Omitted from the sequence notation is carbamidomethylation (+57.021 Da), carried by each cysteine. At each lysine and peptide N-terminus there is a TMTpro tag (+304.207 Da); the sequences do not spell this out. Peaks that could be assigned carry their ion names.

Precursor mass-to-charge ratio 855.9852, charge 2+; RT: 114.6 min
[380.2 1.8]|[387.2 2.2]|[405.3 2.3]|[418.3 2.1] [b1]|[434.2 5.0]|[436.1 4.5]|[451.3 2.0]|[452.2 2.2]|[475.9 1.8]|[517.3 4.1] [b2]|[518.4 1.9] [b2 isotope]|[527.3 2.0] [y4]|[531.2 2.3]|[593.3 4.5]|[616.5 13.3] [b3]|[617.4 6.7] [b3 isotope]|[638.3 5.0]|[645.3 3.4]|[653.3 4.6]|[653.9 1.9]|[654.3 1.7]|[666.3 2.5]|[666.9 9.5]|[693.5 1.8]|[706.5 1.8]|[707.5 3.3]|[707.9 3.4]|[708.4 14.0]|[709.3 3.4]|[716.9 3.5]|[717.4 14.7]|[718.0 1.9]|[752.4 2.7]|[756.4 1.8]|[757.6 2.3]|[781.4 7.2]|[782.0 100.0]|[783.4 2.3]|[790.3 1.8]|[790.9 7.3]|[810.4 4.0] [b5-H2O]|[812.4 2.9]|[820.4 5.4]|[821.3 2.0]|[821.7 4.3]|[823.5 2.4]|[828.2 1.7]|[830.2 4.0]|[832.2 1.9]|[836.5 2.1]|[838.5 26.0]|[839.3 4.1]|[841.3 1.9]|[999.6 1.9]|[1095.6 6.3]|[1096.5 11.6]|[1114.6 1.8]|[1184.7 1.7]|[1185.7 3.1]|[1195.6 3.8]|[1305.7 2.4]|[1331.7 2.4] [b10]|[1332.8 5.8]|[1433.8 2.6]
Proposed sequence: LVVPDGLDAFTFL (85%)
Modified residues: only the fixed ones; Formula: C76[13C]7H128N14[15N]2O22; Theoretical neutral mass: 1709.9565 Da; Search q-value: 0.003; Neutral mass: 1709.956 Da; Termini: one end was not made by the enzyme

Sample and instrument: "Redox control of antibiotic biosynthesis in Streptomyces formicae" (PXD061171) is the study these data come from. organism=Streptomyces formicae. Enzyme: trypsin. The peptide ions were fragmented by CID; the mass spectrometer was Orbitrap Eclipse. Fragment masses are of low resolution, good to about 0.5 m/z.